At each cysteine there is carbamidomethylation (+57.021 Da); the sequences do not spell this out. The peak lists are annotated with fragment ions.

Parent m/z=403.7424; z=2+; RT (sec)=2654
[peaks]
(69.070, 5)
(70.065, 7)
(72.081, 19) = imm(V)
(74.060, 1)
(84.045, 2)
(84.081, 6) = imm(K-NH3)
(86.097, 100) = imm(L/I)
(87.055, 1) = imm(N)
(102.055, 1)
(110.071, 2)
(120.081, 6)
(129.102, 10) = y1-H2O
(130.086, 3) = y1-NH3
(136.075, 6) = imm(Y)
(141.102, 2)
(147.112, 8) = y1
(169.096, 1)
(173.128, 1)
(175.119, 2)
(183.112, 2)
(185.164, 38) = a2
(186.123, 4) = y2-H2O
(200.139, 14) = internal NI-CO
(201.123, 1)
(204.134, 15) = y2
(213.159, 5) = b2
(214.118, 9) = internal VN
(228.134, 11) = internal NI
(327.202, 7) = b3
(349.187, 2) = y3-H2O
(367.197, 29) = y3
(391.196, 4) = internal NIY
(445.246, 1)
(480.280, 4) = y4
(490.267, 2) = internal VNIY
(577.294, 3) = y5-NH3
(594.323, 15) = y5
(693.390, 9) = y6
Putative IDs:
  IVNIYGK [confident, 99%]
PTMs: none
Formula: C38H63N9O10
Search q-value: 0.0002
Protein match: COL6A (MEDL_61672, A0A8S3UXN4)
Location: 358-364
Order not shown by the fragments: none

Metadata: Sample species: Mytilus edulis. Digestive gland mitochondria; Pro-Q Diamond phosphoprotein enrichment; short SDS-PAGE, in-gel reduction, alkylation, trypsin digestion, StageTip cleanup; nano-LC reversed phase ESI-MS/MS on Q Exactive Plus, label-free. The sample: material: digestive gland mitochondria; extract: phosphoprotein enrichment; treatment: hypoxia-reoxygenation (10 min anoxia, 15 min reoxygenation). Enzyme: trypsin.